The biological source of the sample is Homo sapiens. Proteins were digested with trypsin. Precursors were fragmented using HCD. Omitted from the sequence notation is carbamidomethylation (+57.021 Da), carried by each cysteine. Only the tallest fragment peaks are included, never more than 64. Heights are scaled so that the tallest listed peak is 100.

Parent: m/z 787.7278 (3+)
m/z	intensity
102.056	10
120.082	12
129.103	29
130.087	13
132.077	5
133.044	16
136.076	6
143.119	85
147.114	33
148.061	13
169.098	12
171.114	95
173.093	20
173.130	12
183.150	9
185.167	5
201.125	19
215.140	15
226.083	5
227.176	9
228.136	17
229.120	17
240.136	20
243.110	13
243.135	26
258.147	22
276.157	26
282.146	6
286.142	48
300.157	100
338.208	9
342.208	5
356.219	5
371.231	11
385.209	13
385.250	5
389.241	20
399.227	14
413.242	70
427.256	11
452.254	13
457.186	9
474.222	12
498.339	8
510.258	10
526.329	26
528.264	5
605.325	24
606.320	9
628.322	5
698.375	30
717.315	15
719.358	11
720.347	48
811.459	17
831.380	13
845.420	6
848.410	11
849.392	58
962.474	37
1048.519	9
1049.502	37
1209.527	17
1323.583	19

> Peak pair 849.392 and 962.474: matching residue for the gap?
The gap comes to 113.082. The residue that fits is leucine or isoleucine (L/I), residue mass 113.084.

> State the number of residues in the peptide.
21 residues long.

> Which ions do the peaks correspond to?
300.157 b3
171.114 b2
143.119 a2
413.242 b4
849.392 y7
286.142 int LGD
720.347 y6
962.474 y8
1049.502 y9
147.114 y1
698.375 b7
129.103 y1-H2O
243.135 int EL
526.329 b5
276.157 y2
258.147 y2-H2O
389.241 y3
201.125 int SL
1323.583 y11
811.459 b8
228.136 int VQ
229.120 int VE
1209.527 y10
133.044 imm. C(cam)
215.140 int EL-CO
717.315 y12-H2O^2+
399.227 int LLGD
385.209 int GDIV
130.087 y1-NH3
243.110 int QN
831.380 y7-H2O
173.130 int SL-CO
371.231 y3-H2O
102.056 imm. E
227.176 int LL
338.208 int ELL-H2O
282.146 b3-H2O
385.250 a4
356.219 int ELL

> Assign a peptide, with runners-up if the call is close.
AVELLGDIVQNCSLEDSQ[+0.9840]IEK
Estimated probability: 0.99

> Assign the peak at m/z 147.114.
Assignment for m/z 147.114: y1, i.e. the last residue (K), charge 1+.